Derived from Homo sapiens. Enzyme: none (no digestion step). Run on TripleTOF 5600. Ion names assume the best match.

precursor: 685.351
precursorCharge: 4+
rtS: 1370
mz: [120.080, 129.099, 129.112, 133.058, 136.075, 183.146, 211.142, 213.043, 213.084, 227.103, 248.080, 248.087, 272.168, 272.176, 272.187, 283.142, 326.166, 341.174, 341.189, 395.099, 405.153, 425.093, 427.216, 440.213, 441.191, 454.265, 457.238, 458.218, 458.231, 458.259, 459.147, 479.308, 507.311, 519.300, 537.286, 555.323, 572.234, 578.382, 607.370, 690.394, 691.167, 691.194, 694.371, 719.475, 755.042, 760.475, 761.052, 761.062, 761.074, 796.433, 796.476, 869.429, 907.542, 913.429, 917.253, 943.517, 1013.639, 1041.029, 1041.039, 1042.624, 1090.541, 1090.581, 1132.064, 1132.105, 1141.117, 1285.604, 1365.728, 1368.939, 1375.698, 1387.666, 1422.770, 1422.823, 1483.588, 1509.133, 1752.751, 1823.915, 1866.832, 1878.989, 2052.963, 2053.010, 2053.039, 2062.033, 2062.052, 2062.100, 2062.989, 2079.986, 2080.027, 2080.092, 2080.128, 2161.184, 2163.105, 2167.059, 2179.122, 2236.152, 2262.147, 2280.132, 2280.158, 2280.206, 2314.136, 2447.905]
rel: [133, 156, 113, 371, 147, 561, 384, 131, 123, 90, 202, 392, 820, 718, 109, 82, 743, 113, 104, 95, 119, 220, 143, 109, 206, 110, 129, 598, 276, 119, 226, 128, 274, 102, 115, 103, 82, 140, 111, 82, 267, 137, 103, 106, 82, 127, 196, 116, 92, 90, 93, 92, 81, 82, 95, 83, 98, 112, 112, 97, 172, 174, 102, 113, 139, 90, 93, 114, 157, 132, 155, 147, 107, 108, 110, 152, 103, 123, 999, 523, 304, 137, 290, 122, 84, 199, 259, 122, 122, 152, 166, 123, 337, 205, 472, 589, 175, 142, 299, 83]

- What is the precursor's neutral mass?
  2737.375 Da; that is (m/z − 1.00728) times 4.

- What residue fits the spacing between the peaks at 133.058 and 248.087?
  The spacing of 115.029 matches aspartate (D), whose residue mass is 115.027.

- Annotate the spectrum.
  - 120.08: immonium F
- 133.06: y1
- 183.15: a2
- 211.14: b2
- 248.09: y2
- 326.17: b3
- 427.22: int. TPID
- 440.21: y4-H2O
- 441.19: y4-NH3
- 454.27: b4
- 458.23: y4
- 458.26: int. DKTL
- 537.29: b5-H2O
- 555.32: b5
- 572.23: int. PLMDD
- 694.37: b18^3+
- 761.05: b20^3+
- 796.48: b7
- 869.43: b23^3+
- 943.52: b8
- 1041.03: b18^2+
- 1042.62: b9
- 1090.54: b19^2+
- 1132.06: b20-H2O^2+
- 1141.12: b20^2+
- 1422.77: b12
- 1878.99: b16
- 2052.96: y18-H2O
- 2062.99: b18-H2O
- 2163.11: b19-NH3
- 2167.06: y19-NH3

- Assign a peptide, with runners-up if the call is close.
  1. LPDKTLQFVKDHPLMDDSVTPIDN	confident, 99%

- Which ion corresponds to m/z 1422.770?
  m/z: 1422.770 | Ion: b12 | Description: the first 12 residues (LPDKTLQFVKDH), charge 1+